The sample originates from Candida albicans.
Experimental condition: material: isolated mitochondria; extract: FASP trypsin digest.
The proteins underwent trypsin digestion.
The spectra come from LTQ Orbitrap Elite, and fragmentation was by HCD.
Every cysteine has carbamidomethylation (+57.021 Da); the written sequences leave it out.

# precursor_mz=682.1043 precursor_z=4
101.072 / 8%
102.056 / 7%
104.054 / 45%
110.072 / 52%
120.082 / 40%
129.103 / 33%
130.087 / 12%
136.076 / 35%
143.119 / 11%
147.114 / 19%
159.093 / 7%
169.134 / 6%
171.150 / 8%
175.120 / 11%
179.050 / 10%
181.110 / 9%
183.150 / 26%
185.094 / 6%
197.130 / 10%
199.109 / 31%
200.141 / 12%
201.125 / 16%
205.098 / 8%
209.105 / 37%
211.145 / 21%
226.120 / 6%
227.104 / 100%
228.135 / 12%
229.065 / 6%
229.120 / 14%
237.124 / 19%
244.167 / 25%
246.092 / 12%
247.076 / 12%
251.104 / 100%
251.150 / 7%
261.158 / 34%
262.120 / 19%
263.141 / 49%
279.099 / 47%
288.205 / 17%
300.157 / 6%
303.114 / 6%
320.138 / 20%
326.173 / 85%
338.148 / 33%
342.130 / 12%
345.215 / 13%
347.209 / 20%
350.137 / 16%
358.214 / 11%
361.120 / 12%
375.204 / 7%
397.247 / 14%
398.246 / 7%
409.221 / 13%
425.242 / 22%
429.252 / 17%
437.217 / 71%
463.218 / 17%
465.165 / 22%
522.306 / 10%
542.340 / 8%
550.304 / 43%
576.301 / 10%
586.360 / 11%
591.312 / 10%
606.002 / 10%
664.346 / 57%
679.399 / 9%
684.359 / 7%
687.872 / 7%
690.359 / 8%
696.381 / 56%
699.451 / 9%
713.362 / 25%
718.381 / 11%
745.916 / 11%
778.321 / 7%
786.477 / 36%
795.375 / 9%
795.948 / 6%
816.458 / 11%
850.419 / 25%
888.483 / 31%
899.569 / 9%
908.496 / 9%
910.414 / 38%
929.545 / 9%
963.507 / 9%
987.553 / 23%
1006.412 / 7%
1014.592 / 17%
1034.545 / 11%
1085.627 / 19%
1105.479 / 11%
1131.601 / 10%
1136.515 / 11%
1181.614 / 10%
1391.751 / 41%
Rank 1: HAEVINMDPEVVPLFAIHHISDNK
Reliability: 99%
Chemical formula: C122H189N33O36S
Calculated mass: 2724.3694 Da
Cleavages seen: 18 of 23
Order not fixed by the main ion series: H1-A2, M7-D8, P9-E10, P13-L14, S21-D22
Peak labels: 102.06 immonium E, 104.05 immonium M, 110.07 immonium H, 120.08 immonium F, 129.10 y1-H2O, 130.09 y1-NH3, 147.11 y1, 181.11 a2, 209.11 b2, 261.16 y2, 300.16 int. AEV, 320.14 b3-H2O, 326.17 int. PEV, 338.15 b3, 342.13 int. DPE, 358.21 int. PLF, 361.12 int. NMD, 409.22 a4, 425.24 int. PEVV, 429.25 int. PLFA, 437.22 b4, 463.22 y4, 522.31 a5, 542.34 int. PLFAI, 550.30 b5, 576.30 y5, 591.31 y10(2+), 606.00 y16(3+), 664.35 b6, 679.40 int. PLFAIH, 687.87 y12-NH3(2+), 696.38 y12(2+), 713.36 y6, 745.92 y13(2+), 850.42 y7, 908.50 y16(2+), 910.41 b8, 963.51 y8, 1034.55 y9, 1136.52 b10, 1181.61 y10, 1391.75 y12
Further peaks fit a co-eluting peptide: FGGIVGLSEVDLR, 2+, precursor 681.38. Ions: 175.12 y1, 205.10 b2, 262.12 b3, 288.21 y2, 375.20 b4, 718.38 y6, 888.48 y8, 987.55 y9